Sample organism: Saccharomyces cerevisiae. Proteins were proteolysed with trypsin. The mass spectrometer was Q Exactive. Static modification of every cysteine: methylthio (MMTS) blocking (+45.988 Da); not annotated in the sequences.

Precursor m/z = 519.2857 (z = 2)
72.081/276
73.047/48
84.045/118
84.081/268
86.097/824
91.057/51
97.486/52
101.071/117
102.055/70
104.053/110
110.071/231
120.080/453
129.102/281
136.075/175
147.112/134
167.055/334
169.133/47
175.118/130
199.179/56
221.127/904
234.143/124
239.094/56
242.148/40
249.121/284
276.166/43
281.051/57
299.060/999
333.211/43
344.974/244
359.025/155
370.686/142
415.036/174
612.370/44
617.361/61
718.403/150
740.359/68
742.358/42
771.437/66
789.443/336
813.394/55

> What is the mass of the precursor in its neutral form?
1036.557 Da, found by subtracting 1.00728 from the m/z and multiplying the difference by 2.

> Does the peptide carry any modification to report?
The answer is no.

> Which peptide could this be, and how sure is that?
TFATGNLVSK, very high

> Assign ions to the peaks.
72.081  imm. V
84.081  imm. K-NH3
86.097  imm. L/I
120.080  imm. F
129.102  y1-H2O
147.112  y1
221.127  a2
234.143  y2
249.121  b2
333.211  y3
617.361  y6
718.403  y7
771.437  y8-H2O
789.443  y8

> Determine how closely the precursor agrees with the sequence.
From the calculated m/z, 519.2849, an error of +1.5 ppm follows.

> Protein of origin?
Serine/threonine-protein kinase MEC1 (MEC1, P38111), residues 1457 to 1466.

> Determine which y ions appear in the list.
y1, y2, y3, y6, y7 and y8.

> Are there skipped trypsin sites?
Missed cleavages: none.